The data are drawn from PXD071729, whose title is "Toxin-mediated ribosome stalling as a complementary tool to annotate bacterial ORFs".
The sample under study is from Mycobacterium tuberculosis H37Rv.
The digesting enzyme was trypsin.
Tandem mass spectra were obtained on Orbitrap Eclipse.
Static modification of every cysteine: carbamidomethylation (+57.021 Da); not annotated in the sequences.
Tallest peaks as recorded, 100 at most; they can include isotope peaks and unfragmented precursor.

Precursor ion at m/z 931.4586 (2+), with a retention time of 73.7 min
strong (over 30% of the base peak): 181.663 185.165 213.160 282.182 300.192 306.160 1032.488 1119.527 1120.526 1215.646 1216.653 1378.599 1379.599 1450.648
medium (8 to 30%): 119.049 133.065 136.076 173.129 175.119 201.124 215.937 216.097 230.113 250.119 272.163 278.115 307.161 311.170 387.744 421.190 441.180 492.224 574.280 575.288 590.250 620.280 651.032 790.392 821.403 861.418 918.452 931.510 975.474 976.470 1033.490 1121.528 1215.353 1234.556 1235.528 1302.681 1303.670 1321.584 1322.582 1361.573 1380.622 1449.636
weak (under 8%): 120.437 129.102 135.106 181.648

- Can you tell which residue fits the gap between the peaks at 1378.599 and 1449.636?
  The difference is 71.037, which corresponds to alanine (A), residue mass 71.037.

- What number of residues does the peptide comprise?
  Peptide length = 20 residues.

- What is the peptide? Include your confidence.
  VLSIAGSDSGGGAGIQADMR - very strong, 99%

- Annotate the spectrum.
  m/z 306.160: y2
m/z 1379.599: y15 M+1
m/z 282.182: b3-18
m/z 1119.527: y12
m/z 1378.599: y15
m/z 300.192: b3
m/z 185.165: a2
m/z 213.160: b2
m/z 1032.488: y11
m/z 1450.648: y16 M+1
m/z 1120.526: y12 M+1
m/z 201.124: internal-LS
m/z 175.119: y1
m/z 173.129: internal-LS-28
m/z 918.452: y9
m/z 1033.490: y11 M+1
m/z 975.474: y10
m/z 1449.636: y16
m/z 1234.556: y13
m/z 1321.584: y14
m/z 790.392: y7
m/z 1322.582: y14 M+1
m/z 492.224: y4
m/z 307.161: y2 M+1
m/z 620.280: y5
m/z 272.163: internal-SIA
m/z 1121.528: y12 M+2
m/z 1361.573: y15-17
m/z 861.418: y8
m/z 421.190: y3
m/z 976.470: y10 M+1
m/z 216.097: internal-AGS

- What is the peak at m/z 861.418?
  The ion y8 accounts for m/z 861.418: the last 8 residues (AGIQADMR), charge 1+.

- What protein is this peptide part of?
  Hydroxymethylpyrimidine/phosphomethylpyrimidine kinase (thiD, P9WG77), residues 16 to 35.

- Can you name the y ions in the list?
  y1, y2, y3, y4, y5, y7, y8, y9, y10, y11, y12, y13, y14, y15 and y16.